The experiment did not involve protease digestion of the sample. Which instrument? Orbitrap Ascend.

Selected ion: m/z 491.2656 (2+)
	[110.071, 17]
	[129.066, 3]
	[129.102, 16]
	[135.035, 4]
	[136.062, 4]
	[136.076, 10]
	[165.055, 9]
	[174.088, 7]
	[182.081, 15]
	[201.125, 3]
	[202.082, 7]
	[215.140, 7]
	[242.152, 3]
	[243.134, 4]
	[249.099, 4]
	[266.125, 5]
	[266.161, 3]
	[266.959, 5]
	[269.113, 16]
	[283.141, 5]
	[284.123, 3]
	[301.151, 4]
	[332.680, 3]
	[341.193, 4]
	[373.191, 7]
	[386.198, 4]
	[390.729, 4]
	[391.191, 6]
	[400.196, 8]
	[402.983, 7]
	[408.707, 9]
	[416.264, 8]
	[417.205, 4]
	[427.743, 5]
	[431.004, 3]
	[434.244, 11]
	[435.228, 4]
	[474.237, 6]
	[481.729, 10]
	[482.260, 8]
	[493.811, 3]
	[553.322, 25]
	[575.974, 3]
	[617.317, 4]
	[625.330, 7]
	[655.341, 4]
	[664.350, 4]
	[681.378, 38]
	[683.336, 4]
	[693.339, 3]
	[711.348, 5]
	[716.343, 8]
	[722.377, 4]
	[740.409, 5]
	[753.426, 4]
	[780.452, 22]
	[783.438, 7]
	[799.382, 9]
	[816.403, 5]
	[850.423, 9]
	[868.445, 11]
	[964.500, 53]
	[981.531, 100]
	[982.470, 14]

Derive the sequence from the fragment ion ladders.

The precursor sits at m/z 491.2656 with charge 2+, so the neutral mass is 980.517 Da.

The y ions, taken from the C-terminus, build up from water plus a proton (19.018):
y? 416.264: +397.246 = an unresolved gap
y? 553.322: +137.058 = H
y? 681.378: +128.056 = Q
y? 780.452: +99.074 = V
MH+ exceeds the last y ion by 201.07, corresponding to a gap consistent with N + S

b ladder from the N-terminus, baseline proton = 1.007:
b2 202.082: +201.075 = a gap consistent with N + S
b3 301.151: +99.069 = V
b? 722.377: +421.226 = an unresolved gap
b? 850.423: +128.046 = Q
(MH+ - H2O) less the final b ion: 113.09 = L/I

Across the two ladders, b 722.377 to the complement of y 416.264: 156.11 = R

These steps get as far as [201.075 Da]VQHRQL, leaving the gaps open. L stands for leucine or isoleucine, which have the same mass.

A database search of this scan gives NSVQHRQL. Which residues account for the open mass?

201.075: NS, 201.075 by calculation
The peptide's calculated mass is 980.515 Da.

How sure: 0.99
Fragment annotation: 981.531 [p] | 681.378 [y_5] | 553.322 [y_4] | 780.452 [y_6] | 110.071 [immonium H] | 434.244 [y_7++] | 850.423 [b_7] | 416.264 [y_3] | 482.260 [p-H2O++] | 202.082 [b_2] | 174.088 [a_2] | 283.141 [b_3-H2O] | 390.729 [y_6++] | 301.151 [b_3] | 722.377 [b_6] | 664.350 [y_5-NH3] | 417.205 [b_7-NH3++] | 341.193 [y_5++] | 243.134 [y_2-NH3] | 284.123 [b_3-NH3] | 332.680 [y_5-NH3++] | 242.152 [y_2-H2O]